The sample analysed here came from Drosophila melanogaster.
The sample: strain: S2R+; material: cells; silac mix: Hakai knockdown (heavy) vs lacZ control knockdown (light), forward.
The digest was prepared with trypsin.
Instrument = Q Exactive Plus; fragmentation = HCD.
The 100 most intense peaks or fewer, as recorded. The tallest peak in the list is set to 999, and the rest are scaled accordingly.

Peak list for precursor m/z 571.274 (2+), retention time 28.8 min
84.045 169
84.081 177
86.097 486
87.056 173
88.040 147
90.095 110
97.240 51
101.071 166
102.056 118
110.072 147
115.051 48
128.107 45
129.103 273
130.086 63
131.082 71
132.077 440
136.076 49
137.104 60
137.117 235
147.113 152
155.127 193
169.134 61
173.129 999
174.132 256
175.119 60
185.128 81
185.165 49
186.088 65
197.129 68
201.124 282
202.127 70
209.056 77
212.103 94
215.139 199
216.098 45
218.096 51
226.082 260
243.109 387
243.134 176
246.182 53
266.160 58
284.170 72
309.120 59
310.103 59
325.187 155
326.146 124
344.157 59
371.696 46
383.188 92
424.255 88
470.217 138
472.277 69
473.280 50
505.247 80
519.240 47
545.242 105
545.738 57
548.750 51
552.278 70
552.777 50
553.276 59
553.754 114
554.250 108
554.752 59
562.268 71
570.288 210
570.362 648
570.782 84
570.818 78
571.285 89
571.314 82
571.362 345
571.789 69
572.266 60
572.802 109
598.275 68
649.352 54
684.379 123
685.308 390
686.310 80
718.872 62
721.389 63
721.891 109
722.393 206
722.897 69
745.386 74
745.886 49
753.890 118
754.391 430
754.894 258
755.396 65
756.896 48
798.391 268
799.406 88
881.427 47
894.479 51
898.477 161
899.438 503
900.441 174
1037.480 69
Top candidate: NQTISQSC(nem)K(+8) [confident, 99%]
Cleavages seen: 7 of 8
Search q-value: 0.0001
Protein match: Eukaryotic translation initiation factor 5 (eIF5, Q9VXK6)
Species: Drosophila melanogaster
Observed mass: 1140.533 Da
Annotated peaks: 155.127 -> y(1)+, 383.188 -> y(2)+, 470.217 -> y(3)+, 598.275 -> y(4)+, 685.308 -> y(5)+, 798.391 -> y(6)+, 899.438 -> y(7)+, 243.109 -> b(2)+, 344.157 -> b(3)+, 137.117 -> y(1)-H2O+, 881.427 -> y(7)-H2O+, 505.247 -> y(8)-H2O++, 226.082 -> b(2)-NH3+, 326.146 -> b(3)-H2O+, 87.056 -> a(1)+, 562.268 -> parent-H2O++, 84.045 -> imm Q-NH3, 86.097 -> imm L/I, 101.071 -> imm Q, 686.310 -> y(5)+ M+1, 900.441 -> y(7)+ M+1